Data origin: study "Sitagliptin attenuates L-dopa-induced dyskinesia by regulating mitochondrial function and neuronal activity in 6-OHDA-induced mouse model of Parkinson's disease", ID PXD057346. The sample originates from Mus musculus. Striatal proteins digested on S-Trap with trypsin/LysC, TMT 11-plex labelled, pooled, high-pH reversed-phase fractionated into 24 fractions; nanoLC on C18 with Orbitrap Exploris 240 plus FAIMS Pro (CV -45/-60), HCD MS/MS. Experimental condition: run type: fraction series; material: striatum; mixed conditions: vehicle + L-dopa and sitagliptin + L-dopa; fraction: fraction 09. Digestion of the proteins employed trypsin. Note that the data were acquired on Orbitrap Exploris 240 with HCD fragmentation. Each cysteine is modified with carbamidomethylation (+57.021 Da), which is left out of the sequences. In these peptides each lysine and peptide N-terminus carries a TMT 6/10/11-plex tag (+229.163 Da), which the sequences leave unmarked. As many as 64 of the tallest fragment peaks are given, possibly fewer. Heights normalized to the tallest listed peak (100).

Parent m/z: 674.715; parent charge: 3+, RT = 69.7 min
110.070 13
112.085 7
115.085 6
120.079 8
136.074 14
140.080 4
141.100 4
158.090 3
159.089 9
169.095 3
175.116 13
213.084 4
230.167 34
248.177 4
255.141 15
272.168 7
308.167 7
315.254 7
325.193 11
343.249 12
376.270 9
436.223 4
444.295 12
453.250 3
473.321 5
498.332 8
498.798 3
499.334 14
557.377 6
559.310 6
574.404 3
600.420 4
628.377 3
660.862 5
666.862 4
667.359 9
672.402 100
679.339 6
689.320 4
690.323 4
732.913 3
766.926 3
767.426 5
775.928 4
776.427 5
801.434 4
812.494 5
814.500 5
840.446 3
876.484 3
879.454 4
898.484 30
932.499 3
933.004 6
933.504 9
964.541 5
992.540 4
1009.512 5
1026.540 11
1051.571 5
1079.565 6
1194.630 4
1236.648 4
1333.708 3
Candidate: LTLDPARQPELSLSPR
Probability correct: 0.95
PTMs: only the fixed ones | Formula: C86[13C]4H153N24[15N]O27 | Share of listed intensity explained: 65% | Bond coverage: 11 of 15 | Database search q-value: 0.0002 | Species: Mus musculus | Measured neutral mass: 2021.123 Da | Order taken from the database: P5-R7, E10-L11, L13-S14
Labelled peaks: 175.116 is y1, 272.168 is y2, 559.310 is y5, 801.434 is y7, 898.484 is y8, 1026.540 is y9, 840.446 is y15 2+, 343.249 is b1, 444.295 is b2, 557.377 is b3, 672.402 is b4, 498.798 is b7 2+, 775.928 is b12 2+, 158.090 is y1-NH3, 255.141 is y2-NH3, 1009.512 is y9-NH3, 1236.648 is y11-NH3, 666.862 is y12-H2O 2+, 1333.708 is b10-NH3, 667.359 is b10-NH3 2+, 766.926 is b12-H2O 2+, 315.254 is a1, 141.100 is internal-PA-CO, 169.095 is internal-PA, 213.084 is internal-DP, 325.193 is internal-PAR, 453.250 is internal-PARQ, 679.339 is internal-PARQPE, 112.085 is imm R-NH3, 230.167 is cleaved tag, 767.426 is b12-H2O 2+ M+1, 776.427 is b12 2+ M+1